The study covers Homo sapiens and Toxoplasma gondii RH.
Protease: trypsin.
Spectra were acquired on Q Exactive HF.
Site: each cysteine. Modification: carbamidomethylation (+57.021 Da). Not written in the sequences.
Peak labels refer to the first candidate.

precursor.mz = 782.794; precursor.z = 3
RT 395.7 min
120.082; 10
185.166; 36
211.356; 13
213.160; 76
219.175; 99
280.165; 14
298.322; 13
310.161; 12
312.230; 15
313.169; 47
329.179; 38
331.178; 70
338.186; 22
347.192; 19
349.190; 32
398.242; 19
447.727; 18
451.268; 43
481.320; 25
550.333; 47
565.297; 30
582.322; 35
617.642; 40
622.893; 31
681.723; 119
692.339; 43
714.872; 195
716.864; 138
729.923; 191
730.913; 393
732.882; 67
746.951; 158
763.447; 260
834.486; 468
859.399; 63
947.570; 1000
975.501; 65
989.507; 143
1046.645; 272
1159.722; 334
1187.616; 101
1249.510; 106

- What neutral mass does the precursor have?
  2345.360 Da. Working: subtract the proton mass 1.00728 from the m/z, then multiply by 3.

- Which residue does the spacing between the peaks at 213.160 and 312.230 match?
  A residue mass of 99.068, that of valine (V), matches the observed gap of 99.070.

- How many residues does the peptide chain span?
  A total of 21 residues.

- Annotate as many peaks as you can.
  338.186 is y2, 451.268 is y3, 550.333 is y4, 763.447 is y6, 834.486 is y7, 947.570 is y8, 1046.645 is y9, 1159.722 is y10, 213.160 is b2, 312.230 is b3, 185.166 is a2, 398.242 is internal-IVNA, 582.322 is internal-PSIVNA, 120.082 is imm(F)

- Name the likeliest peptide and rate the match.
  LVVPSIVNAFM[+15.9949]LVLANVVLYR, probability 99%